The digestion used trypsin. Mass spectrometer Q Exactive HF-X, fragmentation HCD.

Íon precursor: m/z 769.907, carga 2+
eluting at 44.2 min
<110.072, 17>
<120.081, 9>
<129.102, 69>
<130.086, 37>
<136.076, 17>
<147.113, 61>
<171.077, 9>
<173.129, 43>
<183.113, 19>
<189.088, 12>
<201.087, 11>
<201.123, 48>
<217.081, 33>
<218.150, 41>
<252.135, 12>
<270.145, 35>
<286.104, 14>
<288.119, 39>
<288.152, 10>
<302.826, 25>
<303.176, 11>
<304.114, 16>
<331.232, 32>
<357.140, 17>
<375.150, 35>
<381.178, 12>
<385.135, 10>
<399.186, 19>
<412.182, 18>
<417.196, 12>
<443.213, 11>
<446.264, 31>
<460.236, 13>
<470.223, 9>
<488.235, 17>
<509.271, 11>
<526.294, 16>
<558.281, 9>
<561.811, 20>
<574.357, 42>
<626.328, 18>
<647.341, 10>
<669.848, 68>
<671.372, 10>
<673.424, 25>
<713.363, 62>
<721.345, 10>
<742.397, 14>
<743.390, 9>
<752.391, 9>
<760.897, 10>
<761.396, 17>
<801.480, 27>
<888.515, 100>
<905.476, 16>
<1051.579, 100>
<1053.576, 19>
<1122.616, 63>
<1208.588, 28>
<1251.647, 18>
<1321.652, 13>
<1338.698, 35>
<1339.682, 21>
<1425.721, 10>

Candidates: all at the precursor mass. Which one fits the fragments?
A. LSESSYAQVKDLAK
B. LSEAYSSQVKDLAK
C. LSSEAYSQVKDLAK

C
Matched b and y ions stand at 17 for A, 15 for B and 24 for C.

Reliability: 99%
Peak labels:
- 129.102: y1-18
- 130.086: y1-17
- 136.076: immonium Y
- 147.113: y1
- 173.129: a2
- 183.113: b2-18
- 189.088: SE-28 internal
- 201.087: EA internal
- 201.123: b2
- 217.081: SE internal
- 218.150: y2
- 270.145: b3-18
- 286.104: SSE-18 internal
- 288.119: SEA internal
- 288.152: b3
- 304.114: SSE internal
- 331.232: y3
- 375.150: SSEA internal
- 399.186: b4-18
- 417.196: b4
- 446.264: y4
- 460.236: a5
- 470.223: b5-18
- 488.235: b5
- 526.294: y9^2+
- 561.811: y10^2+
- 574.357: y5
- 626.328: y11^2+
- 669.848: y12^2+
- 673.424: y6
- 713.363: y13^2+
- 760.897: precursor-18^2+
- 761.396: precursor-17^2+
- 801.480: y7
- 888.515: y8
- 1051.579: y9
- 1122.616: y10
- 1208.588: b11
- 1251.647: y11
- 1321.652: b12
- 1338.698: y12
- 1425.721: y13